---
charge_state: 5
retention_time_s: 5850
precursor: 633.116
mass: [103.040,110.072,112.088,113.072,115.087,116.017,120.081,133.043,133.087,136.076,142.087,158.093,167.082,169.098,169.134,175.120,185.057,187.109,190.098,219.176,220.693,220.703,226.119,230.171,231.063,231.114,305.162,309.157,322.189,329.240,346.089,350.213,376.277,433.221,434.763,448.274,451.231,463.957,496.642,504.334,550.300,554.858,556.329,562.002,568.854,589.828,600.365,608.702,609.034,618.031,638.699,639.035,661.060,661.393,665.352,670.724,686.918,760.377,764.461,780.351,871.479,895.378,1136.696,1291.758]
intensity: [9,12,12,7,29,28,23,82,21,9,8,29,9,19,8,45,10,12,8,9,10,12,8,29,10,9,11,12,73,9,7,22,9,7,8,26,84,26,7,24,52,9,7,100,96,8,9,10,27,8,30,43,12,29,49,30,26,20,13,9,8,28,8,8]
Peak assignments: 175.120 = y1 +R; 322.189 = y2 +F; 451.231 = y3 +E; 226.119 = y3^2; 550.300 = y4 +V; 780.351 = y6 +DD; 895.378 = y7 +D; 329.240 = b1 +[+229.1629]-V; 504.334 = b7^2; 1136.696 = b8 +E; 568.854 = b8^2; 463.957 = b10^3 +PR; 665.352 = b15^3; 158.093 = y1-NH3; 305.162 = y2-NH3; 433.221 = y3-H2O; 764.461 = b5-NH3; 686.918 = b10-NH3^2; 231.063 = int DD; 346.089 = int DDD; 112.088 = Imm-R-NH3; 120.081 = Imm-F; 133.043 = Imm-C(cam); 230.171 = cleaved tag
Candidate: [+229.1629]-VARPQILEPRPQS[+79.9663]PDLC[+57.0215]DDDVEFR (prob. 90%)
Molecular formula: C130[13C]4H215N37[15N]O46PS
Intensity explained: 53%
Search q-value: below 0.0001
From protein: Septin-4 (Septin4, P28661)
Position in protein: 56-79
Measured neutral mass: 3160.544 Da

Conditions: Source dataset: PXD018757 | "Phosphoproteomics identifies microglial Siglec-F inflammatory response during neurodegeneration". Sample: Mus musculus. Recorded for this sample: method: TMT labelled, phosphopeptide enrichment, LC-MS/MS. The peptides come from proteins digested with trypsin. Fragmentation = HCD.